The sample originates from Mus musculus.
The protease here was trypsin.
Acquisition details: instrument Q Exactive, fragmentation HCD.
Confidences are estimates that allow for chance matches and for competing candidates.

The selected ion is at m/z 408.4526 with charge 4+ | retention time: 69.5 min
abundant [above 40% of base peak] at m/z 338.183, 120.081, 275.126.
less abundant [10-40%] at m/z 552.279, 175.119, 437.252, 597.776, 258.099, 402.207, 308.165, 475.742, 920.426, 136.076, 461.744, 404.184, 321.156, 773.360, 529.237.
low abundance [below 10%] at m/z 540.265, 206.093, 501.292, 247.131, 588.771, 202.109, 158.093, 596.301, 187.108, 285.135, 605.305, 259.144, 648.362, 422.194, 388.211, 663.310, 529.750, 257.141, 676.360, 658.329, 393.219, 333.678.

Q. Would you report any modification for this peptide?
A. No, there is none to report.

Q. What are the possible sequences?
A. HHFPRQFEDVYR
Reliability: 99%

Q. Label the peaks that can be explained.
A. 175.119 y1; 338.183 y2; 437.252 y3; 552.279 y4; 605.305 y9^2; 275.126 b2; 422.194 b3; 402.207 b6^2; 475.742 b7^2; 540.265 b8^2; 597.776 b9^2; 158.093 y1-NH3; 321.156 y2-NH3; 663.310 y5-H2O; 596.301 y9-H2O^2; 404.184 b3-H2O; 658.329 b5-NH3; 588.771 b9-H2O^2; 247.131 a2; 257.141 int(HF-CO); 285.135 int(HF); 773.360 int(PRQFED); 120.081 Imm-F; 136.076 Imm-Y

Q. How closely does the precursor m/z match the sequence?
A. Expected m/z 408.4523; deviation +0.8 ppm.

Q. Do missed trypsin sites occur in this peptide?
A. Missed cleavage count: 1; located after R5.

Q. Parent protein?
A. Arylacetamide deacetylase (Aadac, Q99PG0), residues 150 to 161.